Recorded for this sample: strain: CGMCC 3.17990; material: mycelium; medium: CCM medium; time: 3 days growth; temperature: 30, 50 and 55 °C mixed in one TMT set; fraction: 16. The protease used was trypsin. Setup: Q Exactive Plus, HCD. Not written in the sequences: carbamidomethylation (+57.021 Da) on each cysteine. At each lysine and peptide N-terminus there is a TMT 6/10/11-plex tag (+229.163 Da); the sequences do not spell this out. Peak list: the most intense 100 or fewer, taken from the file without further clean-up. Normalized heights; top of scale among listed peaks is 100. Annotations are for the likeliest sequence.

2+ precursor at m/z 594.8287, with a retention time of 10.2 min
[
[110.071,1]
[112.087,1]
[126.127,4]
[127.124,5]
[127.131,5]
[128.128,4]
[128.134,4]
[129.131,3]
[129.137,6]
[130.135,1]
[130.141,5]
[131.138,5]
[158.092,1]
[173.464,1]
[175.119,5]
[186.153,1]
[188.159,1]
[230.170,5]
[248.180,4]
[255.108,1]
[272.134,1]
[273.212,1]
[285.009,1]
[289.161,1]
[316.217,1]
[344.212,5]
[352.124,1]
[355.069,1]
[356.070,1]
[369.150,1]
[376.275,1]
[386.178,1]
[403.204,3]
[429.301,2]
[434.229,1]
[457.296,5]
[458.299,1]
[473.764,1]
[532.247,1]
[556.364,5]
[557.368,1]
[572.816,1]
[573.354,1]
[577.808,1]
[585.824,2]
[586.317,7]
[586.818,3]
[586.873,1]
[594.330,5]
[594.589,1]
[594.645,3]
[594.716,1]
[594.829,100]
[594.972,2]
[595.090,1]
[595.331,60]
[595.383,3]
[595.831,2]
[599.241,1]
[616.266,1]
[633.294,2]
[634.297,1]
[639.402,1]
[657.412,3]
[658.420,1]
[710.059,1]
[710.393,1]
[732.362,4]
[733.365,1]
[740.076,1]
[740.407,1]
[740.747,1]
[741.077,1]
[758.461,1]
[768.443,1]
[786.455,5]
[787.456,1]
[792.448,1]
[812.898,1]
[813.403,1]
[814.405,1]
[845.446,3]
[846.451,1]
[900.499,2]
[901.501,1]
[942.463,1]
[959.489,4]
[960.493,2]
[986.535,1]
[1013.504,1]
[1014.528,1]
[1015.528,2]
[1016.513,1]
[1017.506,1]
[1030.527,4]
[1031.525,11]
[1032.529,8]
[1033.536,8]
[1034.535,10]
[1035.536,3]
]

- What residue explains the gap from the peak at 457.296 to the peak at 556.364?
  The gap amounts to 99.068; the matching residue is valine (V) at residue mass 99.068.

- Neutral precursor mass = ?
  From (m/z − 1.00728) × 2 we get 1187.643 Da.

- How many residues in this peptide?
  8 residues in total.

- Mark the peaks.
  y1 at 175.119, y2 at 289.161, y3 at 403.204, y4 at 532.247, y5 at 633.294, y6 at 732.362, y7 at 845.446, b1 at 344.212, b2 at 457.296, b3 at 556.364, b4 at 657.412, b5 at 786.455, b6 at 900.499, y1-NH3 at 158.092, y2-NH3 at 272.134, y3-NH3 at 386.178, y5-NH3 at 616.266, b4-H2O at 639.402, b5-H2O at 768.443, a1 at 316.217, a2 at 429.301, a5 at 758.461, precursor-H2O++ at 585.824, precursor-NH3++ at 586.317, precursor++ at 594.829, Imm-R-NH3 at 112.087, intact tag at 230.170, reporter ion at 126.127, reporter ion at 127.124, reporter ion at 127.131, reporter ion at 128.128, reporter ion at 128.134, reporter ion at 129.131, reporter ion at 129.137, reporter ion at 130.135, reporter ion at 130.141, reporter ion at 131.138, b2 iso1 at 458.299, b3 iso1 at 557.368, precursor-NH3++ iso1 at 586.818, precursor++ iso1 at 595.331, precursor++ iso2 at 595.831, y5 iso1 at 634.297, b4 iso1 at 658.420, y6 iso1 at 733.365, b5 iso1 at 787.456, y7 iso1 at 846.451, b6 iso1 at 901.501

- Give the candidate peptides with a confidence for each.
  {"NIVTENNR": 0.99}

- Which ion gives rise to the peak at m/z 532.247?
  The signal at m/z 532.247 is annotated y4: the last 4 residues (ENNR), charge 1+.